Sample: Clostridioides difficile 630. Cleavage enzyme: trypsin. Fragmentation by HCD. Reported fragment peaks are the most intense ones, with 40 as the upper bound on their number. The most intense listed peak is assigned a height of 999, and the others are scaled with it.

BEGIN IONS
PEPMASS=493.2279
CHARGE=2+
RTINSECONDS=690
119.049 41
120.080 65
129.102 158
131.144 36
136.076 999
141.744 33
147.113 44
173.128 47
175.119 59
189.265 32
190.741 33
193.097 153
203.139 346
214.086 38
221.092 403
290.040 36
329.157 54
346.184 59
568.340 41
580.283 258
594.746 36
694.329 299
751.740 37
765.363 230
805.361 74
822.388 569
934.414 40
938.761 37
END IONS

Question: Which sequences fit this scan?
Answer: YGANSFNGR
Reliability: 0.99

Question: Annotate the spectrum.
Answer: [(175.119, "y1"), (346.184, "y3"), (580.283, "y5"), (694.329, "y6"), (765.363, "y7"), (822.388, "y8"), (221.092, "b2"), (329.157, "y3-NH3"), (805.361, "y8-NH3"), (193.097, "a2"), (120.080, "Imm-F"), (136.076, "Imm-Y")]

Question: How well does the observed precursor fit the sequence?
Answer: Against the calculated m/z of 493.2279, the error is -0.1 ppm.

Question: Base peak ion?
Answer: For m/z 136.076, the assignment is Imm-Y: the immonium ion of tyrosine.

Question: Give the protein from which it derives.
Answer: Magnesium-transporting ATPase, P-type 1 (mgtA1, Q180M4), residues 45 to 53.

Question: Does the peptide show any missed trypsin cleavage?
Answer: None were missed.